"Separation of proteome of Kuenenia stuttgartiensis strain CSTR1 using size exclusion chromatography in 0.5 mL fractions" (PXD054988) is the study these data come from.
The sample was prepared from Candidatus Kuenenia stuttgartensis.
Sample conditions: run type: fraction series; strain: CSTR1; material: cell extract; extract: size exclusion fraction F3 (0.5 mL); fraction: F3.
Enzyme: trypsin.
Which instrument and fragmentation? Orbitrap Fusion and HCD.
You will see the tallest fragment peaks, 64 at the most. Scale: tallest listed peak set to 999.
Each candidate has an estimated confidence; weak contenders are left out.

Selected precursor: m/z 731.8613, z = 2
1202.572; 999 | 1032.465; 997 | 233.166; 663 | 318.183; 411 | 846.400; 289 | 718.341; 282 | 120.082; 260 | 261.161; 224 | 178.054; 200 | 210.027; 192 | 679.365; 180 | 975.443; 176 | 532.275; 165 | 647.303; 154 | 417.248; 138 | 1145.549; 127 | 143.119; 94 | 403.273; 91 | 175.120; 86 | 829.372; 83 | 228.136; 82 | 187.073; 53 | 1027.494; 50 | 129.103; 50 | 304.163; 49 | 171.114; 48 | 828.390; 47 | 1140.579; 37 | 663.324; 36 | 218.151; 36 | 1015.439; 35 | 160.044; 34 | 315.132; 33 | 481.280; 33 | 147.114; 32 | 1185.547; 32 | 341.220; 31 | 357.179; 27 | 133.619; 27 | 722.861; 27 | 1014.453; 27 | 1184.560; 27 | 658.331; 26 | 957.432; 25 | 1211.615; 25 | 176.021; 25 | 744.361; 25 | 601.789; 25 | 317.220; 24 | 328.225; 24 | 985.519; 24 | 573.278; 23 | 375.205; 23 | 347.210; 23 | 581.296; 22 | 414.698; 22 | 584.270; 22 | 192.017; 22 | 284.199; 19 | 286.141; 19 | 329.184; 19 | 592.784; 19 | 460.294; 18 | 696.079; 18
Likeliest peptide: FIGLGEQADDIER (0.99)
PTMs: none
Calculated mass: 1461.7100 Da
From protein: Signal recognition particle receptor FtsY (ftsY, Q1PUX2)
Ions assigned: 1202.57 is y(11), 1032.47 is y(9), 233.17 is a(2), 318.18 is b(3), 846.40 is y(7), 718.34 is y(6), 120.08 is F immonium, 261.16 is b(2), 975.44 is y(8), 532.28 is y(4), 647.30 is y(5), 417.25 is y(3), 1145.55 is y(10), 143.12 is int. IG-28, 175.12 is y(1), 829.37 is y(7)-17, 228.14 is int. GLG, 187.07 is int. GE, 304.16 is y(2), 171.11 is int. IG, 828.39 is y(7)-18, 1015.44 is y(9)-17, 315.13 is int. GEQ, 1185.55 is y(11)-17, 341.22 is int. IGLG, 357.18 is int. GLGE, 722.86 is parent-18^2+, 1014.45 is y(9)-18, 1184.56 is y(11)-18, 658.33 is y(12)^2+, 957.43 is y(8)-18, 601.79 is y(11)^2+, 573.28 is y(10)^2+, 414.70 is y(7)-18^2+, 284.20 is int. IGL, 592.78 is y(11)-18^2+